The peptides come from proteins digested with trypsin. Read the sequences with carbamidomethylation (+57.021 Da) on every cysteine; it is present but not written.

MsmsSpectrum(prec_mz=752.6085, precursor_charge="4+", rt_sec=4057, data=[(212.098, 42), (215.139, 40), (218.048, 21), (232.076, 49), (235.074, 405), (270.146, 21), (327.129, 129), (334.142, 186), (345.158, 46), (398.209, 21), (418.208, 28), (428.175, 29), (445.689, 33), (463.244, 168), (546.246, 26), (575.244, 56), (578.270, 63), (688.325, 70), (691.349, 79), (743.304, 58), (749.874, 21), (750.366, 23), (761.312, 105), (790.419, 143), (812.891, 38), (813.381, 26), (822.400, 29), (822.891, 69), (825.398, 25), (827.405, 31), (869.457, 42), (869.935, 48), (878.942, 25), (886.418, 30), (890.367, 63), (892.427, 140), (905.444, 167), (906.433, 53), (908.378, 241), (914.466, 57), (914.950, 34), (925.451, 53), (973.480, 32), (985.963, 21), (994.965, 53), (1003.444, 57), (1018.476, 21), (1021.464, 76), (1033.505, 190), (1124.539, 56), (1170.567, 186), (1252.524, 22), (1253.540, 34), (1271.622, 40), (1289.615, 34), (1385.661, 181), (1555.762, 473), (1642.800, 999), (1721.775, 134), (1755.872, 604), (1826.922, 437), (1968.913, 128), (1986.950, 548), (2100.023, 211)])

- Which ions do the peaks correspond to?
  463.244 y3 +CKR, 578.270 y4 +D, 691.349 y5 +L, 790.419 y6 +V, 905.444 y7 +D, 1033.505 y8 +Q, 1170.567 y9 +H, 1271.622 y10 +T, 1385.661 y11 +N, 749.874 y12^2+ +I, 1555.762 y13 +G, 1642.800 y14 +S, 1755.872 y15 +L, 1826.922 y16 +A, 1986.950 y17 +C, 2100.023 y18 +L, 235.074 b2 +SM(+15.99), 334.142 b3 +V, 761.312 b7, 908.378 b8 +F, 1021.464 b9 +L, 1252.524 b11 +CA, 812.891 y14-18^2+, 813.381 y14-17^2+, 869.935 y15-17^2+, 1968.913 y17-18, 270.146 b3-64, 743.304 b7-18, 890.367 b8-18, 1003.444 b9-18, 232.076 internal CA, 327.129 internal PND, 345.158 internal LCA, 428.175 internal PNDT, 575.244 internal PNDTF, 688.325 internal PNDTFL

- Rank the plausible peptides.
  SM(+15.99)VPNDTFLCALSGINTHQDVLDCKR [99%]

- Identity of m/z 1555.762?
  m/z: 1555.762 | Ion: y13 | Description: the last 13 residues (GINTHQDVLDCKR), charge 1+